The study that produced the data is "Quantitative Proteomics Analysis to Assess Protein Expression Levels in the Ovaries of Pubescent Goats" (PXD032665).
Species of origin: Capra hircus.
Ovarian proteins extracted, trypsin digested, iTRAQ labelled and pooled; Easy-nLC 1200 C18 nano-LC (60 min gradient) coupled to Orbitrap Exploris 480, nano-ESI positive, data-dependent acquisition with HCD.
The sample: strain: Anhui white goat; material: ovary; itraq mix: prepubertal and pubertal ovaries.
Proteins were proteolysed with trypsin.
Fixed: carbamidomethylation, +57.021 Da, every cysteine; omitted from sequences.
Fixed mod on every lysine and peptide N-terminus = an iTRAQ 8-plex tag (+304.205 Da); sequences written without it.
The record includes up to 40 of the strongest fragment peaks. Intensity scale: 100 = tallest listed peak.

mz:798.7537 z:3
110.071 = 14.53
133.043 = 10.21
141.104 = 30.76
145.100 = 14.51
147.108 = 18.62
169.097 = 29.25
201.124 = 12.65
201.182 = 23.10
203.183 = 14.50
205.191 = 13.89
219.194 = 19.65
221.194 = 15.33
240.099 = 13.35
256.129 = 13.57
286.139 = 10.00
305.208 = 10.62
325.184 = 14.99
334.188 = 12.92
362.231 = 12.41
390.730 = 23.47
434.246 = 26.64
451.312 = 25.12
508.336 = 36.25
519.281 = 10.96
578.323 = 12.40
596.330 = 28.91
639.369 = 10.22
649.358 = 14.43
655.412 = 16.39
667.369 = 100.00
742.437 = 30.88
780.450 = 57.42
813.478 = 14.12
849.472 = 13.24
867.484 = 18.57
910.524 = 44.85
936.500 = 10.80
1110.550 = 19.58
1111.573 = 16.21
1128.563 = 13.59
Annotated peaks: 451.312 -> y1 +K; 508.336 -> y2 +G; 655.412 -> y3 +F; 742.437 -> y4 +S; 813.478 -> y5 +A; 910.524 -> y6 +P; 362.231 -> b1 +G; 596.330 -> b3 +FS; 667.369 -> b4 +A; 780.450 -> b5 +I; 867.484 -> b6 +S; 1128.563 -> b8 +CT; 578.323 -> b3-H2O; 649.358 -> b4-H2O; 849.472 -> b6-H2O; 1110.550 -> b8-H2O; 639.369 -> a4; 169.097 -> int(AP); 201.124 -> int(IS); 256.129 -> int(PAS); 286.139 -> int(VEG); 133.043 -> imm(C(cam))
Possible identities:
  GFSAISCTVEGAPASFGK [confident]
Molecular formula: C92[13C]14H168N26[15N]2O32S | Precursor mass error: -4.9 ppm | Backbone bonds with an ion: 12 of 17 | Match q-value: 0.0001 | Precursor neutral mass: 2393.239 Da | Order not fixed by the main ion series: F2-S3, C7-T8, V9-A12